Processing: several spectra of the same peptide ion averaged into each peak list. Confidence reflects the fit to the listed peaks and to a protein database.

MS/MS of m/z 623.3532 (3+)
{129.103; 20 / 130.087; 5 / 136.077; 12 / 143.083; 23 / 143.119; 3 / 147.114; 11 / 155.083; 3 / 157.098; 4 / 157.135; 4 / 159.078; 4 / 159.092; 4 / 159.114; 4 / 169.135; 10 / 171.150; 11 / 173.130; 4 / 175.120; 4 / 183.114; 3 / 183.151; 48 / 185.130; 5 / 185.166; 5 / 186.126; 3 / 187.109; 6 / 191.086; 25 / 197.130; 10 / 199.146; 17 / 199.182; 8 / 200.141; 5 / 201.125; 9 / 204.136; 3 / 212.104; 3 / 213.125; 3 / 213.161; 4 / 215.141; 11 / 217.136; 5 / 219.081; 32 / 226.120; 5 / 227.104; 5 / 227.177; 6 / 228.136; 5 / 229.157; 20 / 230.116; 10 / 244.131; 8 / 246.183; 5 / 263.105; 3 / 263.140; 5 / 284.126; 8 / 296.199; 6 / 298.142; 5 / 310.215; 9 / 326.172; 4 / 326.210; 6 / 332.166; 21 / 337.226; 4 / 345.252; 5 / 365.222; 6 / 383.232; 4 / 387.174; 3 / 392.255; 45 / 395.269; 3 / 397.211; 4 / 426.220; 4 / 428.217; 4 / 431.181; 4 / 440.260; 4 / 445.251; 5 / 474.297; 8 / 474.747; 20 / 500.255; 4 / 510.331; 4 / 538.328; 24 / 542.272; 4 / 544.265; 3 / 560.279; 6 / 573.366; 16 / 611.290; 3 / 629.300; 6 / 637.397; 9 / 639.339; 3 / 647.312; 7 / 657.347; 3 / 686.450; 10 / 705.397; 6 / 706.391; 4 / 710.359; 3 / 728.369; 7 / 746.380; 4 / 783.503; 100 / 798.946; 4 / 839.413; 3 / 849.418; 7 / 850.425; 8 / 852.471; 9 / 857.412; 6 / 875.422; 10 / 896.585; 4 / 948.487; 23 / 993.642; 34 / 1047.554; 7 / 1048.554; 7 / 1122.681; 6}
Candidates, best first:
1. SMLLDSVEPLPLVEVVK (secure, 99%)
Explained intensity: 58%; Backbone bonds with an ion: 15 of 16
Explained peaks:
| m/z | ion |
|---|---|
| 129.103 | y1-H2O+ |
| 130.087 | y1-NH3+ |
| 147.114 | y1+ |
| 159.114 | int SV-CO |
| 171.150 | int VV-CO |
| 173.130 | y3++ |
| 185.166 | int LV-CO |
| 187.109 | int SV |
| 191.086 | a2+ |
| 199.146 | int VV |
| 199.182 | int LL-CO |
| 213.161 | int LV |
| 219.081 | b2+ |
| 227.104 | int EP |
| 227.177 | int LL |
| 229.157 | y2-NH3+ |
| 246.183 | y2+ |
| 310.215 | int PLV |
| 326.172 | int VEP |
| 332.166 | b3+ |
| 345.252 | y3+ |
| 392.255 | y7++ |
| 431.181 | int DSVE |
| 445.251 | b4+ |
| 474.297 | y4+ |
| 538.328 | int PLVEV |
| 542.272 | b5-H2O+ |
| 560.279 | b5+ |
| 573.366 | y5+ |
| 629.300 | b6-H2O+ |
| 637.397 | int PLVEVV |
| 647.312 | b6+ |
| 686.450 | y6+ |
| 728.369 | b7-H2O+ |
| 746.380 | b7+ |
| 783.503 | y7+ |
| 857.412 | b8-H2O+ |
| 875.422 | b8+ |
| 896.585 | y8+ |
| 993.642 | y9+ |
| 1122.681 | y10+ |

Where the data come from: Derived from Escherichia coli. Method used for fragmentation: HCD.